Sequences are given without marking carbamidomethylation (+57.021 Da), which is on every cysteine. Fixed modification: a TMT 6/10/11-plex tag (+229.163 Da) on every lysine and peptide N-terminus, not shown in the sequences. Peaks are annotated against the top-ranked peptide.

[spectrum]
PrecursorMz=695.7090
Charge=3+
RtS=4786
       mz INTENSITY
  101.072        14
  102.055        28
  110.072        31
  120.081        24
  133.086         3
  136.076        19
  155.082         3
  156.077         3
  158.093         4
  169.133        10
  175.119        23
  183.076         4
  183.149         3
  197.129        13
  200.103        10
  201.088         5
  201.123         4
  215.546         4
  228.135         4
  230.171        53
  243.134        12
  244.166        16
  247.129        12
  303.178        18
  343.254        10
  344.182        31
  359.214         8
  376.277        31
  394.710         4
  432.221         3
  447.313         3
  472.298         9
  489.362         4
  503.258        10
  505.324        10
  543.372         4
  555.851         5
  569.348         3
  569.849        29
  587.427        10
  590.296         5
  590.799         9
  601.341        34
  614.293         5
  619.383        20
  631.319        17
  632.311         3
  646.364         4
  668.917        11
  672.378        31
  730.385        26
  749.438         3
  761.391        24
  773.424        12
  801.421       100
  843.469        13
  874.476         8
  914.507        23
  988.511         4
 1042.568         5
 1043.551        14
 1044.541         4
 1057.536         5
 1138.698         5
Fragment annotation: 175.119 is y1 +R, 303.178 is y2 +Q, 432.221 is y3 +E, 503.258 is y4 +A, 631.319 is y5 +Q, 730.385 is y6 +V, 843.469 is y7 +L, 1042.568 is y9 +AQ, 359.214 is b1 +E, 472.298 is b2 +L, 601.341 is b3 +E, 672.378 is b4 +A, 801.421 is b5 +E, 914.507 is b6 +L, 1043.551 is b7 +E, 158.093 is y1-NH3, 614.293 is y5-NH3, 773.424 is a5, 101.072 is imm. Q, 102.055 is imm. E, 230.171 is intact tag
Leading candidate: ELEAELEAQLVQAEQR
Chance of being right: 99%
Precursor error: +4.8 ppm
Explained intensity: 51%
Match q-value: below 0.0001
Protein match: Nuclear distribution protein nudE-like 1 (Ndel1, Q9ERR1)
Position in protein: 46-61
Measured neutral mass: 2084.105 Da

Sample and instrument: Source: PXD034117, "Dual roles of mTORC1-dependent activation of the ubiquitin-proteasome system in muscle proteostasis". Sample: Mus musculus. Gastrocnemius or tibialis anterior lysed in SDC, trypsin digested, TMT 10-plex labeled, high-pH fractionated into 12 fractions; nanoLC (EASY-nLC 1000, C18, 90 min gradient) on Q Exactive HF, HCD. Experimental condition: material: skeletal muscle. Proteins were proteolysed with trypsin. Which instrument? Q Exactive HF.